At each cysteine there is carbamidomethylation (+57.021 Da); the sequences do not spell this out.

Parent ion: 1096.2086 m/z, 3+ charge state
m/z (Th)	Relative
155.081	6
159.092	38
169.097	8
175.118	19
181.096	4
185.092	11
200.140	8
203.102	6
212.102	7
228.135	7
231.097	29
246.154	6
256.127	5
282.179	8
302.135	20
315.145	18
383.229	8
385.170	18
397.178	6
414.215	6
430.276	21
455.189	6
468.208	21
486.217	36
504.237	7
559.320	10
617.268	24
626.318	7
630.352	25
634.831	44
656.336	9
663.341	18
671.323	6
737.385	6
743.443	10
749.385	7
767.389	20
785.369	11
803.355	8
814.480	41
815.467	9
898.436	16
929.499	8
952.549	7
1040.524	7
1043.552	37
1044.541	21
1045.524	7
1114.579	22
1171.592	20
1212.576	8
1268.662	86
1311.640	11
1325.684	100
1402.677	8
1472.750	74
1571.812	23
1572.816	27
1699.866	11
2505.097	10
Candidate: TEATTPAITCQNLWQVFGPGANDALAEALAR
Probability correct: 99%
Other candidates: none in contention
Mods: only the fixed ones; Theoretical neutral mass: 3285.6088 Da; Precursor error: -1.5 ppm; Bonds covered: 19 of 30; Protein: Quaternary amine transport ATP-binding protein (SPO1132, Q5LUC2); Taxon: Ruegeria pomeroyi; Measured neutral mass: 3285.604 Da
Explained peaks:
m/z 1325.684: y14
m/z 1268.662: y13
m/z 1472.750: y15
m/z 634.831: y13²⁺
m/z 814.480: y8
m/z 159.092: Imm-W
m/z 1043.552: y10
m/z 486.217: b5-H2O
m/z 231.097: b2
m/z 1572.816: y16 13C
m/z 630.352: y6
m/z 1571.812: y16
m/z 1114.579: y11
m/z 430.276: y4
m/z 767.389: b8-H2O
m/z 1171.592: y12
m/z 302.135: b3
m/z 175.118: y1
m/z 663.341: y14²⁺
m/z 315.145: int. WQ
m/z 385.170: b4-H2O
m/z 1699.866: y17
m/z 559.320: y5
m/z 743.443: y7
m/z 282.179: int. PAI
m/z 200.140: int. NL-CO
m/z 929.499: y9
m/z 383.229: int. TPAI
m/z 169.097: int. PA
m/z 504.237: b5
m/z 626.318: y13-NH3²⁺
m/z 212.102: int. GPG
m/z 228.135: int. NL
m/z 155.081: int. GP
m/z 246.154: y2
m/z 414.215: int. NLW
m/z 455.189: int. PGAND
m/z 203.102: a2

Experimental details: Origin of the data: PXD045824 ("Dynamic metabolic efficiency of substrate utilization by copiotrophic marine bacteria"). Organisms in this study: Alteromonas macleodii and Ruegeria pomeroyi DSS-3. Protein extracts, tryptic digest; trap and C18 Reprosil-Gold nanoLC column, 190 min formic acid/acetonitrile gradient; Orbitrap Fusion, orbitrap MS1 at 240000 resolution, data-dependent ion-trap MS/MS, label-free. Sample conditions: strain: DSS-3; material: cells; medium: acetate. enzyme=trypsin. For these measurements the instrument was Orbitrap Fusion.